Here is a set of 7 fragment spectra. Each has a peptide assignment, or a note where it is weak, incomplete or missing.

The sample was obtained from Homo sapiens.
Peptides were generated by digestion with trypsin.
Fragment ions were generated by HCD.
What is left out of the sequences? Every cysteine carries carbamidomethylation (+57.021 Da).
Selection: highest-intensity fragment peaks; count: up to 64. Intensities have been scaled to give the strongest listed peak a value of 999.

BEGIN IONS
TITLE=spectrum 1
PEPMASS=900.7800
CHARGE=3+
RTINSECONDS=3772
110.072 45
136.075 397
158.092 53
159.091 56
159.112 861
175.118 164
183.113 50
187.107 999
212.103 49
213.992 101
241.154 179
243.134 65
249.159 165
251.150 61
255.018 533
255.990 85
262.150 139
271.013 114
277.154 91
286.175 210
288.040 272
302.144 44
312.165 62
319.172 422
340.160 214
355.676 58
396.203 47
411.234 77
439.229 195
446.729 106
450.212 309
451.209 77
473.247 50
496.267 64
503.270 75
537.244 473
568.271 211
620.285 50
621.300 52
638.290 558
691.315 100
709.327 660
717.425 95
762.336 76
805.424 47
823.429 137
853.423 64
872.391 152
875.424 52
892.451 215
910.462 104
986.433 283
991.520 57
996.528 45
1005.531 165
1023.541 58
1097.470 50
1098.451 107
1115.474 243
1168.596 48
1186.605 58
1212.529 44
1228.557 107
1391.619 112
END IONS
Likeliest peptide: SVVPGGGAVEAALSIYLENYATSMGSR picked at isotope +1
Confidence: probable, 90%
Peaks accounted for: {"187.107": "b2", "159.112": "a2", "709.327": "y7", "638.290": "y6", "537.244": "y5", "319.172": "y3", "136.075": "Y immonium", "450.212": "y4", "986.433": "y9", "1115.474": "y10", "340.160": "internal-PGGGA", "286.175": "b3", "439.229": "internal-PGGGAV", "249.159": "internal-IY-CO", "175.118": "y1", "872.391": "y8", "262.150": "y2", "1391.619": "y12", "1228.557": "y11", "1098.451": "y10-NH3", "691.315": "y7-H2O", "277.154": "internal-IY", "243.134": "internal-LE", "158.092": "y1-NH3", "1097.470": "y10-H2O", "620.285": "y6-H2O", "212.103": "internal-PGG", "302.144": "y3-NH3"}

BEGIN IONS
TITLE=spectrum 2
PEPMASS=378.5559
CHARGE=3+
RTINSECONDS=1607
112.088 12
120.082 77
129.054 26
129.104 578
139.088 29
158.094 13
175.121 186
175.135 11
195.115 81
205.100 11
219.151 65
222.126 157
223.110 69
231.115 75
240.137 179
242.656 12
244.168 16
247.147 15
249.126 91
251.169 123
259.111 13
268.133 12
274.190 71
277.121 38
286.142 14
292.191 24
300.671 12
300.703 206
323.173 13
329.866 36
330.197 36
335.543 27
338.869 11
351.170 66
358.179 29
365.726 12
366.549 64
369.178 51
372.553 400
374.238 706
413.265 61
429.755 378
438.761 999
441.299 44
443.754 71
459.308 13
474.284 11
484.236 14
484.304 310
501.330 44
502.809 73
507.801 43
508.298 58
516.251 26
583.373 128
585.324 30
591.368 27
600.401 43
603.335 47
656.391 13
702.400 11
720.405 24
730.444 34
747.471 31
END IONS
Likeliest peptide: EKEFVARVR
Confidence: secure, 99%
Peaks accounted for: {"438.761": "y7(2+)", "374.238": "y6(2+)", "372.553": "prec-H2O(3+)", "429.755": "y7-H2O(2+)", "484.304": "y4-NH3", "300.703": "y5(2+)", "175.121": "y1", "240.137": "b2-H2O", "583.373": "y5-NH3", "251.169": "y4(2+)", "249.126": "internal-EF-CO", "120.082": "F immonium", "502.809": "y8(2+)", "274.190": "y2", "219.151": "internal-FV-CO", "413.265": "y3-NH3", "369.178": "b3-H2O", "501.330": "y4", "600.401": "y5", "277.121": "internal-EF", "730.444": "y6-NH3", "747.471": "y6", "335.543": "y8(3+)", "516.251": "b4-H2O", "292.191": "y5-NH3(2+)", "247.147": "internal-FV", "259.111": "internal-EF-H2O", "158.094": "y1-NH3", "112.088": "R-NH3 immonium", "242.656": "y4-NH3(2+)", "365.726": "y6-NH3(2+)", "474.284": "internal-FVAR"}

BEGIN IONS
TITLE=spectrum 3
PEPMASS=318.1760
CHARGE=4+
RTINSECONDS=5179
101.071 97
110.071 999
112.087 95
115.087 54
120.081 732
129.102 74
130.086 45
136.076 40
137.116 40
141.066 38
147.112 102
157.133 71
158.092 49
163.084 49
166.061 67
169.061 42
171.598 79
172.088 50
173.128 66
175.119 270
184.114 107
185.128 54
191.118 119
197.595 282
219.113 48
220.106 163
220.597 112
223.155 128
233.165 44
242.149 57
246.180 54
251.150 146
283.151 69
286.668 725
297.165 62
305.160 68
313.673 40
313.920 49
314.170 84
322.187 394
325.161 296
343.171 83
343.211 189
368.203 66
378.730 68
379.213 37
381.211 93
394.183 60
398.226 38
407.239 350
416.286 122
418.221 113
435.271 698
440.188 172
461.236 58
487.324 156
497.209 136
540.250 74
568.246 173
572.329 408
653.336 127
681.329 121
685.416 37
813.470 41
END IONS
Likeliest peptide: QGRN[Deamidated]GAIHIFR
Confidence: secure, 98%
Peaks accounted for: {"110.071": "H immonium", "120.081": "F immonium", "286.668": "y4(2+)", "435.271": "y3", "572.329": "y4", "322.187": "y2", "407.239": "y7(2+)", "325.161": "b3-NH3", "175.119": "y1", "343.211": "y5(2+)", "568.246": "b6-NH3", "440.188": "b4-NH3", "220.106": "b4-H2O(2+)", "251.150": "internal-IH", "497.209": "b5-NH3", "223.155": "internal-IH-CO", "681.329": "b7-NH3", "220.597": "b4-NH3(2+)", "101.071": "a1", "112.087": "R-NH3 immonium", "381.211": "y10(3+)", "171.598": "b3(2+)", "157.133": "internal-AI-CO", "305.160": "y2-NH3", "378.730": "y6(2+)", "242.149": "internal-GAI", "185.128": "internal-AI", "163.084": "b3-NH3(2+)", "158.092": "a2", "313.920": "prec-NH3(4+)", "169.061": "b2-NH3", "813.470": "y7", "313.673": "prec-H2O(4+)", "685.416": "y5"}

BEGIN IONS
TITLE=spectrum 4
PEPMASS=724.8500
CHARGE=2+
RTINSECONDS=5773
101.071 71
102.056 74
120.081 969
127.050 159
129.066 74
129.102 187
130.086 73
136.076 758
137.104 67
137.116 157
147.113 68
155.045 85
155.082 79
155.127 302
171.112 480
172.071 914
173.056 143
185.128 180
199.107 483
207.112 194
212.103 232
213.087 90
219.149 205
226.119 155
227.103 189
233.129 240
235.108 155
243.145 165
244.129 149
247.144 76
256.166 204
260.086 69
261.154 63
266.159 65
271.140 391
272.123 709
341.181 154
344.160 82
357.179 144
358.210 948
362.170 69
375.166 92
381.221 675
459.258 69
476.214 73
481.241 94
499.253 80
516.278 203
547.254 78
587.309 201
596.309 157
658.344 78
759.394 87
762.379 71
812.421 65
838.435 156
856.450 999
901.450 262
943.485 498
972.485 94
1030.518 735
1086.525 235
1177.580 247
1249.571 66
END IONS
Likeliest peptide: GN[Deamidated]VFSSPTAAGTPNK
Confidence: favoured, 75%
Close rivals: GNVFSSPTAAGTPNK picked at isotope +1 (outside chance, 10%)
The 1 Da shift has two readings: isotope or deamidation.
Peaks accounted for for the first candidate: {"856.450": "y9", "120.081": "F immonium", "358.210": "y3", "1030.518": "y11", "272.123": "b3", "943.485": "y10", "199.107": "internal-PT", "171.112": "internal-PT-CO", "1177.580": "y12", "212.103": "internal-PN", "219.149": "internal-VF-CO", "516.278": "y5", "587.309": "y6", "207.112": "internal-FS-CO", "129.102": "y1-H2O", "243.145": "y2-H2O", "838.435": "y9-H2O", "235.108": "internal-FS", "341.181": "y3-NH3", "244.129": "a3", "357.179": "internal-SPTA", "173.056": "b2", "759.394": "y8", "155.045": "b2-H2O", "499.253": "y5-NH3", "658.344": "y7", "247.144": "internal-VF", "129.066": "internal-AG", "130.086": "y1-NH3", "101.071": "internal-AG-CO", "362.170": "internal-N[Deamidated]VF", "459.258": "y4", "147.113": "y1", "261.154": "y2"}

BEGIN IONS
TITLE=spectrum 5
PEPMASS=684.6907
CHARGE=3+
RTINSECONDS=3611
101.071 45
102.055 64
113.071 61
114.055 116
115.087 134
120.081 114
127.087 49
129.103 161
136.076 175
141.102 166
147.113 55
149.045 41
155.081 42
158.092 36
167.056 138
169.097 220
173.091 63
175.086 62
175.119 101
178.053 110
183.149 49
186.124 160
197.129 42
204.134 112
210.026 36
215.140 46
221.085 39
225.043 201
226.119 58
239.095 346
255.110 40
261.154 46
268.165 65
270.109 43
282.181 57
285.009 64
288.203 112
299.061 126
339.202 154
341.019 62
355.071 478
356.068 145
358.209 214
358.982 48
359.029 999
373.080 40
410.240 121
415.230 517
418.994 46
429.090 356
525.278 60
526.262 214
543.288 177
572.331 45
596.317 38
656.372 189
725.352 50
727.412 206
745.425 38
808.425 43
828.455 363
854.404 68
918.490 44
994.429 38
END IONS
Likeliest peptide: APIQWEERN[Deamidated]VTAIQGPGGK
Confidence: favoured, 80%
Close rivals: APIQWEERNVTAIQGPGGK picked at isotope +1 (outside chance, 10%); APIQWEER[Deamidated]NVTAIQGPGGK (outside chance, 5%)
Peaks accounted for for the first candidate: {"415.230": "y5", "828.455": "y9", "169.097": "b2", "358.209": "y4", "526.262": "y6-NH3", "727.412": "y8", "656.372": "y7", "543.288": "y6", "141.102": "a2", "129.103": "y1-H2O", "186.124": "y2-H2O", "339.202": "internal-PIQ", "410.240": "b4", "204.134": "y2", "854.404": "b7", "102.055": "E immonium", "525.278": "internal-PIQW", "282.181": "b3", "147.113": "y1", "725.352": "b6", "261.154": "y3", "101.071": "Q immonium", "596.317": "b5"}

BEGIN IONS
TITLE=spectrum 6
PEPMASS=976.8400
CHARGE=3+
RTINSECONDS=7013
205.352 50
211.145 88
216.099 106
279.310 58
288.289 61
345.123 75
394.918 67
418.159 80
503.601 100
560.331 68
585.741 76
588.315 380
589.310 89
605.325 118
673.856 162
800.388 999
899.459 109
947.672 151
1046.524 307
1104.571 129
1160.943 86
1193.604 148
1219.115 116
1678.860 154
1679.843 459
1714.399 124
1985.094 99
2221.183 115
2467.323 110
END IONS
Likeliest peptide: LSQYLDSSQVKPLFQFFVPDALNDR picked at isotope +1
Confidence: probable, 90%
Peaks accounted for: {"800.388": "y7", "588.315": "y5", "1046.524": "y9", "673.856": "b12(2+)", "1678.860": "y14", "1193.604": "y10", "1104.571": "y19(2+)", "605.325": "b5", "899.459": "y8", "216.099": "internal-SQ", "211.145": "internal-PL", "418.159": "internal-DSSQ"}

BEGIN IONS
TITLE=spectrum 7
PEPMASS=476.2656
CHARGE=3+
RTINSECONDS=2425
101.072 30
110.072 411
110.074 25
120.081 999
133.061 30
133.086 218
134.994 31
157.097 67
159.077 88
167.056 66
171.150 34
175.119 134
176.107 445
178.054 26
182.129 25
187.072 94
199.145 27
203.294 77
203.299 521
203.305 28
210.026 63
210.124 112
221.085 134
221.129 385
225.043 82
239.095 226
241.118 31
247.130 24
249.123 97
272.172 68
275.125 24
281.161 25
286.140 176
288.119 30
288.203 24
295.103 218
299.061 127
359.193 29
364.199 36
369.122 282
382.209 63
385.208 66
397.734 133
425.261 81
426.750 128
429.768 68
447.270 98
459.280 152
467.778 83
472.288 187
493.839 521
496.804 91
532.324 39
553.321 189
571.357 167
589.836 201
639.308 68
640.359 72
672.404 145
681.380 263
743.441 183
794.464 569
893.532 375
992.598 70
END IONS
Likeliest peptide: FTN[Deamidated]AVVLQQHIR
Confidence: secure, 99%
Peaks accounted for: {"120.081": "F immonium", "794.464": "y6", "110.072": "H immonium", "221.129": "a2", "893.532": "y7", "681.380": "y5", "589.836": "y10(2+)", "553.321": "y4", "286.140": "internal-N[Deamidated]AV", "175.119": "y1", "397.734": "y6(2+)", "447.270": "y7(2+)", "249.123": "b2", "187.072": "internal-N[Deamidated]A", "496.804": "y8(2+)", "159.077": "internal-N[Deamidated]A-CO", "425.261": "y3", "640.359": "y11(2+)", "992.598": "y8", "385.208": "internal-N[Deamidated]AVV", "532.324": "y9(2+)", "171.150": "internal-VV-CO", "101.072": "Q immonium", "288.119": "internal-TN[Deamidated]A", "199.145": "internal-VV", "288.203": "y2"}